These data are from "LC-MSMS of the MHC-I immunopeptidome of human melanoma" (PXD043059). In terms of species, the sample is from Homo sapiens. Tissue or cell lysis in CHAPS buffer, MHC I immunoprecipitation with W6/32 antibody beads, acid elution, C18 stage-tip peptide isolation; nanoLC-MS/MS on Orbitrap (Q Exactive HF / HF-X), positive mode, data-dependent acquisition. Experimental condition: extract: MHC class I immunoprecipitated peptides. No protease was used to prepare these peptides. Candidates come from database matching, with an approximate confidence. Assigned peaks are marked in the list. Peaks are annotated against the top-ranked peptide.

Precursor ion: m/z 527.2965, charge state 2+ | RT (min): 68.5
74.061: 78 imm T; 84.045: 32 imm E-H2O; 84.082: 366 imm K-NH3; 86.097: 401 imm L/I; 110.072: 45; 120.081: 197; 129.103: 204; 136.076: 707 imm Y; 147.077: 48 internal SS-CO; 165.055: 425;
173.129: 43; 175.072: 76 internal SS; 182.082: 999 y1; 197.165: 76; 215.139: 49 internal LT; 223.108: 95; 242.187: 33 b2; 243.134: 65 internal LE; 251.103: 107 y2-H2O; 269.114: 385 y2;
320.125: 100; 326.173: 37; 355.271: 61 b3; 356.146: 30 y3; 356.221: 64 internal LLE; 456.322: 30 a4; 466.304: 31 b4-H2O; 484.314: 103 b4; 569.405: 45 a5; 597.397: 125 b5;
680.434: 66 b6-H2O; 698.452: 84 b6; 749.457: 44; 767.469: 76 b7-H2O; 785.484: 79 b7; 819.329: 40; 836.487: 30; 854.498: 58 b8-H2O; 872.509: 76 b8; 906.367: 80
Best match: KLLELTSSY - 99%
Elemental formula: C48H80N10O16
Theoretical neutral mass: 1052.5754 Da
Mass error: +2.9 ppm
Matched intensity: 75%
Bonds covered: 7 of 8
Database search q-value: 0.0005
From protein: Coilin (COIL, P38432)
Residues: 480-488
Organism: Homo sapiens
Precursor neutral mass: 1052.578 Da